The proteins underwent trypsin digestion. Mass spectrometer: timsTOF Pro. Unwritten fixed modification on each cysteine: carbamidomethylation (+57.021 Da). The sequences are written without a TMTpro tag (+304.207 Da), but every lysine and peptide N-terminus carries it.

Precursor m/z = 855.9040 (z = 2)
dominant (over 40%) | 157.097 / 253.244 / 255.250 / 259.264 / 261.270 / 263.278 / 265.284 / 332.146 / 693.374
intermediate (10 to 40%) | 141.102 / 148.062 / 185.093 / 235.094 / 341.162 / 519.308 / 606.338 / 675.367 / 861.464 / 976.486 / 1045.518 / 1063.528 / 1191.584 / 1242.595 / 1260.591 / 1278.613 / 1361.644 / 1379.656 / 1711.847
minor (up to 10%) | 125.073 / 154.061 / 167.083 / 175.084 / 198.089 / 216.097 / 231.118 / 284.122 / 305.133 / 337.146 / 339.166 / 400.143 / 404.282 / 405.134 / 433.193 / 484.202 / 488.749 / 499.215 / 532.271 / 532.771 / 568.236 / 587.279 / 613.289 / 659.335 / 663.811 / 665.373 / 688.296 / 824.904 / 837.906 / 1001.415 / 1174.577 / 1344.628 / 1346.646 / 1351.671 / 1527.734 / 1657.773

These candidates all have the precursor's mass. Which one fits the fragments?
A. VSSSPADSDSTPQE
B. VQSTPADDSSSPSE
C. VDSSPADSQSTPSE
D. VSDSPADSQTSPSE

C, namely VDSSPADSQSTPSE. Matched ions (b and y): 3 for A, 5 for B, 14 for C and 11 for D.

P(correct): 0.99
Peak assignments: 148.062 is y1, 235.094 is y2, 284.122 is PAD internal, 332.146 is y3, 404.282 is b1, 433.193 is y4, 499.215 is PADSQ internal, 519.308 is b2, 606.338 is b3, 675.367 is b4-18, 693.374 is b4, 861.464 is b6, 976.486 is b7, 1001.415 is y10-17, 1045.518 is b8-18, 1063.528 is b8, 1174.577 is b9-17, 1191.584 is b9, 1260.591 is b10-18, 1278.613 is b10, 1351.671 is a11, 1361.644 is b11-18, 1379.656 is b11